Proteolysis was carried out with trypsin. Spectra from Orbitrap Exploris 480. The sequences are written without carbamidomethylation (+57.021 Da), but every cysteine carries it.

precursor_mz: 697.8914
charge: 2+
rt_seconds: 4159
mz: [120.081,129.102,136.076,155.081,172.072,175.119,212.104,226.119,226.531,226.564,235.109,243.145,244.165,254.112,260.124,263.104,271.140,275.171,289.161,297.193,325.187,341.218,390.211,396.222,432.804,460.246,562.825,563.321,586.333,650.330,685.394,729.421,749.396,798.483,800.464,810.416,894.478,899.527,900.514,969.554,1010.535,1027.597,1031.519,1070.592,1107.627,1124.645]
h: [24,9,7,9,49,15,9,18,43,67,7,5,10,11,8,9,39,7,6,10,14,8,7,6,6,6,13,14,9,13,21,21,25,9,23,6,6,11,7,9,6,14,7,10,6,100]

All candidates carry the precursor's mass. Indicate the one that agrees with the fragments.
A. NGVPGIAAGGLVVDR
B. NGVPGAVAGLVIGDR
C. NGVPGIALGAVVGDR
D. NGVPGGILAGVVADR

Candidate B. Matches among the b and y ions: 6 for A, 10 for B, 6 for C and 8 for D.

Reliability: 0.99
Fragment annotation:
* 155.08 = internal-PG
* 172.07 = b_2
* 175.12 = y_1
* 226.12 = internal-PGA
* 243.15 = a_3
* 254.11 = b_3-NH3
* 271.14 = b_3
* 325.19 = internal-VPGA
* 341.22 = internal-VAGL
* 396.22 = internal-PGAVA
* 460.25 = y_4
* 562.83 = y_12++
* 729.42 = y_7
* 800.46 = y_8
* 899.53 = y_9
* 1027.60 = y_11
* 1107.63 = y_12-NH3
* 1124.65 = y_12
Apparently also in the isolation window: FDTGNIVM[Oxidation]ITGGR/2 at m/z 698.85, with b_2 263.10, y_3 289.16, y_4 390.21, y_6 650.33, y_7 749.40